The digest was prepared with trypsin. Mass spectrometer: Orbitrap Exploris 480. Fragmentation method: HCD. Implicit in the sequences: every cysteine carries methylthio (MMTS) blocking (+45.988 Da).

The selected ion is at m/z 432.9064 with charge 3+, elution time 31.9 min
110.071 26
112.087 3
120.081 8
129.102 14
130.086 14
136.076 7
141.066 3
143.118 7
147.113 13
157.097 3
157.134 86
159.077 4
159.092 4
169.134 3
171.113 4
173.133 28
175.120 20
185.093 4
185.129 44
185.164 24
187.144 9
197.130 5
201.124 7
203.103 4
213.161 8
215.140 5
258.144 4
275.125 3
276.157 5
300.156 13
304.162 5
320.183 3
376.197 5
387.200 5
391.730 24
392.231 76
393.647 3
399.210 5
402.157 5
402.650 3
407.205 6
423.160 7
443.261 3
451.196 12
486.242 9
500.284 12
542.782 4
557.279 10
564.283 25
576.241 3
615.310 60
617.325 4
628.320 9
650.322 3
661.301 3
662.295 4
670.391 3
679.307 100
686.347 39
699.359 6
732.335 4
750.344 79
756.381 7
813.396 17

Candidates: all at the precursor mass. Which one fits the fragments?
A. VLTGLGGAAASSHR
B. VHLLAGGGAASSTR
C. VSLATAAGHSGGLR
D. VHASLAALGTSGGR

Option A: VLTGLGGAAASSHR. b and y ions matched to peaks: 11 for A, 1 for B, 1 for C and 2 for D.

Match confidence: 99%
Peak identities:
m/z 175.120: y1
m/z 399.210: y3
m/z 486.242: y4
m/z 557.279: y5
m/z 628.320: y6
m/z 699.359: y7
m/z 756.381: y8
m/z 813.396: y9
m/z 407.205: y9(2+)
m/z 542.782: y12(2+)
m/z 213.161: b2
m/z 185.164: a2
m/z 110.071: imm. H
m/z 112.087: imm. R-NH3